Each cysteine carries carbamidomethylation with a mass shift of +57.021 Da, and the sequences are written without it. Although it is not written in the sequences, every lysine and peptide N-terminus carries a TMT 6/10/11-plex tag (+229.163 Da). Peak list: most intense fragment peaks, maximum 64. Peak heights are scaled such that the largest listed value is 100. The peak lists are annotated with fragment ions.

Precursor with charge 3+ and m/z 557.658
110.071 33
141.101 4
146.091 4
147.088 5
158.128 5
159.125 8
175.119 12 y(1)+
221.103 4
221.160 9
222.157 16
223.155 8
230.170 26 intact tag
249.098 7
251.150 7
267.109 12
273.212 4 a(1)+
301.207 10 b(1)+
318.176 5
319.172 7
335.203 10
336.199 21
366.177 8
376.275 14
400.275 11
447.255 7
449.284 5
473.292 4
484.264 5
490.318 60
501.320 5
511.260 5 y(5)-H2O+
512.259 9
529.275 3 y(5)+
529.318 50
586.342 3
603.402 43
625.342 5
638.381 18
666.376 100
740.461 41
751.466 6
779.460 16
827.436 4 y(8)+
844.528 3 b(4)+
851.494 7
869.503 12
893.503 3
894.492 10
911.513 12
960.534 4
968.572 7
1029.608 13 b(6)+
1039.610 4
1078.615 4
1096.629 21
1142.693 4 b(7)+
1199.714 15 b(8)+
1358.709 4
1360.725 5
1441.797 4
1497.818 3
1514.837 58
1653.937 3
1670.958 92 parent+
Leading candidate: AKGEGQLGPAER (0.65)

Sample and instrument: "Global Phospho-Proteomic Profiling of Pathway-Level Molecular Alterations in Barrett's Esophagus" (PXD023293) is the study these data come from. Biological source: Homo sapiens. Sample conditions: material: esophageal biopsy; multiplexed: Barrett's esophagus, paired adjacent normal and non-Barrett's control biopsies. Cleaved with trypsin. The instrument in this experiment was Q Exactive HF-X. The software merged each recognised isotope cluster into one peak at charge 1.